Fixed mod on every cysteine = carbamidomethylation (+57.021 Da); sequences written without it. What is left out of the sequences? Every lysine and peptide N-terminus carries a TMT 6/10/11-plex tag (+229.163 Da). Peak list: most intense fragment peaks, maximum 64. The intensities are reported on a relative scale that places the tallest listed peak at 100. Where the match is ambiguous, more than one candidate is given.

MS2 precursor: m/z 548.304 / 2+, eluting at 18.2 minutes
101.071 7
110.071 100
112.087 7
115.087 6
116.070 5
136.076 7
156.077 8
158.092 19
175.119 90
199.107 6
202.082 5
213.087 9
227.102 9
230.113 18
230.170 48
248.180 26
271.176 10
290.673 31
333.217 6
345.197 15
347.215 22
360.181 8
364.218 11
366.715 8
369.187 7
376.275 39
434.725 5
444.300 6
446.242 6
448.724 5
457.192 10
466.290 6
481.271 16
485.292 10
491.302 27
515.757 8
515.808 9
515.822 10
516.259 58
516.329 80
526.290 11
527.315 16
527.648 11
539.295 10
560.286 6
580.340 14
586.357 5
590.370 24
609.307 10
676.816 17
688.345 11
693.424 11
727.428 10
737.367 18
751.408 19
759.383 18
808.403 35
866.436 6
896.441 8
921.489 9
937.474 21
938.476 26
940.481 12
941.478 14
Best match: DYTQAIR
Certainty: 98%
PTMs: only the fixed ones; Explained intensity: 27%; Cleavages seen: 5 of 6; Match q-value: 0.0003; Measured neutral mass: 1094.593 Da
Annotated peaks: y1 = 175.119, whole tag = 230.170, b5 = 808.403, y6 = 751.408, y1-17 = 158.092, b4 = 737.367, b1 = 345.197, y2-17 = 271.176, parent-18^2 = 539.295, b3 = 609.307, b6 = 921.489, Imm-R-17 = 112.087, Imm-Q = 101.071, Imm-Y = 136.076
Probably co-isolated: SENQAHPETEIHVDK (4+), giving y1 = 376.275, b2 = 446.242, y2 = 491.302, b3 = 560.286, y3 = 590.370, b4 = 688.345, y4 = 727.428, b5 = 759.383, b6 = 896.441

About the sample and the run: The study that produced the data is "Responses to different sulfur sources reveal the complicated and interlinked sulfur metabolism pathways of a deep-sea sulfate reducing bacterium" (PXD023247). Derived from Oceanidesulfovibrio marinus. Proteins were subjected to digestion with trypsin. The instrument in this experiment was Q Exactive Plus; ions were fragmented by HCD.